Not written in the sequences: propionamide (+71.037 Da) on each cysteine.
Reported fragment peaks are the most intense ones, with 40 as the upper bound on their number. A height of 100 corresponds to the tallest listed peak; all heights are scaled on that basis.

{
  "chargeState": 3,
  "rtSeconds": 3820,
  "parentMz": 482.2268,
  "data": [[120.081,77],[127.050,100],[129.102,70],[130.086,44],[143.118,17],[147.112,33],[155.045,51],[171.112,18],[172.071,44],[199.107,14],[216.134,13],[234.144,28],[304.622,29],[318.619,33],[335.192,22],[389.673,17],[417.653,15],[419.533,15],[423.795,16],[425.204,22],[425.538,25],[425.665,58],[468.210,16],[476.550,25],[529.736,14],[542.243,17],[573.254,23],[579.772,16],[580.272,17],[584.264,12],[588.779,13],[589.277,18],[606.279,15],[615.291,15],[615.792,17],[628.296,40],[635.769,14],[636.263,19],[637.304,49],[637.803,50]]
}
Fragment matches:
| m/z | ion |
|---|---|
| 147.112 | y1 +K |
| 234.144 | y2 +S |
| 335.192 | y3 +T |
| 588.779 | y10++ |
| 637.304 | y11++ +P |
| 425.204 | y11+++ |
| 172.071 | b2 +GN |
| 129.102 | y1-H2O |
| 130.086 | y1-NH3 |
| 216.134 | y2-H2O |
| 579.772 | y10-H2O++ |
| 628.296 | y11-H2O++ |
| 155.045 | b2-NH3 |
| 476.550 | p-NH3+++ |
| 171.112 | internal-PT-CO |
| 199.107 | internal-PT |
| 120.081 | imm F |
| 425.538 | y11+++ isotope |
| 580.272 | y10-H2O++ isotope |
| 589.277 | y10++ isotope |
| 637.803 | y11++ isotope |
Proposed sequence: GNPTVEVDLFTSK and a potassium ion in place of a proton (+37.956 Da), position not fixed by the fragments (low, 40%); alternatively none of these (low, 60%)
Neutral mass: 1443.659 Da

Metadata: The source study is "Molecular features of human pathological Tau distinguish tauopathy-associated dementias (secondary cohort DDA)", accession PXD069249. Derived from Homo sapiens. The sample: material: brain tissue, Brodmann area 39; extract: sarkosyl-insoluble fraction; clinical group: Pick's disease. Enzyme: trypsin. The peptide ions were fragmented by HCD; the mass spectrometer was Q Exactive HF.